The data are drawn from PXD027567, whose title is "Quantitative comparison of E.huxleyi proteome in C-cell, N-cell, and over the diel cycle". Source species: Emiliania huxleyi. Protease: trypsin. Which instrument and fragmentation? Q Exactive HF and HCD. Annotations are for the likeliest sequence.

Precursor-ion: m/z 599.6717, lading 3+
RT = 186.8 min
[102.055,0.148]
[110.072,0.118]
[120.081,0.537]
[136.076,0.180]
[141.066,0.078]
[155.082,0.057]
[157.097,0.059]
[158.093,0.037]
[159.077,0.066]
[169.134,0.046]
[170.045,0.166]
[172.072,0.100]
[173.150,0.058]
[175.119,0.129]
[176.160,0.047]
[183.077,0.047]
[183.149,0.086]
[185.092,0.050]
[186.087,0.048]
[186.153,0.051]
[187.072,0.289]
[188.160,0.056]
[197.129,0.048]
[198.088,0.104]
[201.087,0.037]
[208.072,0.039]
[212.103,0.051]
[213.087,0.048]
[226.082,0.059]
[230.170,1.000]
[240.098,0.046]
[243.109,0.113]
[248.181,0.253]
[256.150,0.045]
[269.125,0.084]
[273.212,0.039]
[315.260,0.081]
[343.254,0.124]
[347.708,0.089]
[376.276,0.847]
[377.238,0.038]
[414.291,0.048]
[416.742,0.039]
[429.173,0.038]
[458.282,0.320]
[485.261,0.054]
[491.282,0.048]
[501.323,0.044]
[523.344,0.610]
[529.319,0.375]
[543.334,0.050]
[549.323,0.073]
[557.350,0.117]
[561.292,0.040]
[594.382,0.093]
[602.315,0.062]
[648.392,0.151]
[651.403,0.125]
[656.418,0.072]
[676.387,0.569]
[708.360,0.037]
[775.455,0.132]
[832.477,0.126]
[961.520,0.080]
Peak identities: 376.28: y1 | 523.34: y2 | 594.38: y3 | 651.40: y4 | 343.25: b1 | 458.28: b2 | 529.32: b3 | 676.39: b4 | 775.46: b5 | 832.48: b6 | 961.52: b7 | 315.26: a1 | 501.32: a3 | 648.39: a4 | 157.10: int VG | 158.09: int AN-CO | 159.08: int DA-CO | 172.07: int NG | 183.08: int EA-H2O | 186.09: int AN | 187.07: int DA | 201.09: int EA | 243.11: int ANG | 102.06: E immonium | 120.08: F immonium | 230.17: intact tag
Proposed sequence: [+229.1629]-IDAFVGEANGAFK[+229.1629]
Confidence in the match: 99%
Next best: none close
Modified residues: a TMT 6/10/11-plex tag on the N-terminus and a TMT 6/10/11-plex tag on K13
Precursor mass error: +3.2 ppm
Neutral mass: 1795.993 Da
Order taken from the database: A8-N9